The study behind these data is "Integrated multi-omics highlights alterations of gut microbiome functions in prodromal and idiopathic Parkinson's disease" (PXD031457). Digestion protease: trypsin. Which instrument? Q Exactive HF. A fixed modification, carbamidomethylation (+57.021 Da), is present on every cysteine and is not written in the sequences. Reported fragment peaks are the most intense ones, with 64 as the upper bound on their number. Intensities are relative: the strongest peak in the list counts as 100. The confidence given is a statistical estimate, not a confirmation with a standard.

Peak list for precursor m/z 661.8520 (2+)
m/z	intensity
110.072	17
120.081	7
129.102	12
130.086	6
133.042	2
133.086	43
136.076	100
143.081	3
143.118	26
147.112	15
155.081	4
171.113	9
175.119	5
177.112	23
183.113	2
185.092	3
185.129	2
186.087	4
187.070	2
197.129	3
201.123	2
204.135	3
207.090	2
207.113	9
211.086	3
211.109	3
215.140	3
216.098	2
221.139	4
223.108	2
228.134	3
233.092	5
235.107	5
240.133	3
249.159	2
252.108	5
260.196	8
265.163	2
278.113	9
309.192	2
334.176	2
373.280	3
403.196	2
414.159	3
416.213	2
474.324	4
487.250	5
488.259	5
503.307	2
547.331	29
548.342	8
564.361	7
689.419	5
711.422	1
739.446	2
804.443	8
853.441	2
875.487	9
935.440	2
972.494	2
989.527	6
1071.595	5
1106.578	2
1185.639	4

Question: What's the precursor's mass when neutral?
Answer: 1321.689 Da, calculated as (m/z − 1.00728) × 2.

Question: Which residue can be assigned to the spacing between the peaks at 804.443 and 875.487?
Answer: Gap 71.044: alanine (A), residue mass 71.037.

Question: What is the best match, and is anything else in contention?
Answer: GLYNADNTTIIK (0.99)

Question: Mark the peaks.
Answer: 147.112 -> y1 | 260.196 -> y2 | 373.280 -> y3 | 474.324 -> y4 | 689.419 -> y6 | 804.443 -> y7 | 875.487 -> y8 | 989.527 -> y9 | 171.113 -> b2 | 334.176 -> b3 | 129.102 -> y1-H2O | 130.086 -> y1-NH3 | 972.494 -> y9-NH3 | 143.118 -> a2 | 186.087 -> internal NA | 187.070 -> internal AD | 197.129 -> internal TI-H2O | 215.140 -> internal TI | 216.098 -> internal NT | 278.113 -> internal YN | 136.076 -> immonium Y

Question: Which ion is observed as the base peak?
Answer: That peak, m/z 136.076, is immonium Y: the immonium ion of tyrosine.